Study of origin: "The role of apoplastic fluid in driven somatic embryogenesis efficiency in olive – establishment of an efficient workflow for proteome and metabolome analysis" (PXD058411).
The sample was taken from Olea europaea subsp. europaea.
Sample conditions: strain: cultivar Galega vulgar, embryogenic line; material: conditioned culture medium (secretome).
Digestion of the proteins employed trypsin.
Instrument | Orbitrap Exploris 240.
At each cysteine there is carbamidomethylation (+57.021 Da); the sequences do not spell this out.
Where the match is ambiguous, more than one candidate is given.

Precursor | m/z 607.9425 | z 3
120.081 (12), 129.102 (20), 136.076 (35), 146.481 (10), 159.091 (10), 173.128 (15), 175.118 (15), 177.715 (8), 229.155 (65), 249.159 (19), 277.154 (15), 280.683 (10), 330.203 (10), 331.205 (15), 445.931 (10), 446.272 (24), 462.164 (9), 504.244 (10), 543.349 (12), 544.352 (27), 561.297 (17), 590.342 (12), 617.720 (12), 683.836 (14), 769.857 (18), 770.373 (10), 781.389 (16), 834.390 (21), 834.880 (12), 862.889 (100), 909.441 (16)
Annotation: 175.12 (y1+ +R), 446.27 (y4+ +VTA), 561.30 (y5+ +D), 781.39 (y7+ +GY), 909.44 (y8+ +Q), 683.84 (y11++ +RWD), 769.86 (y13++ +GD), 834.39 (y14++ +E), 862.89 (y15++ +G), 136.08 (imm(Y)), 159.09 (imm(W))
Proposed peptides: {"PGEGDRWDQGYDVTAR": "99%"}
Modifications: none; Molecular formula: C77H112N24O28; Bond coverage: 9 of 15; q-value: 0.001; Neutral mass: 1820.806 Da; Order not fixed by the main ion series: G4-D5, R6-D8, G10-Y11, V13-A15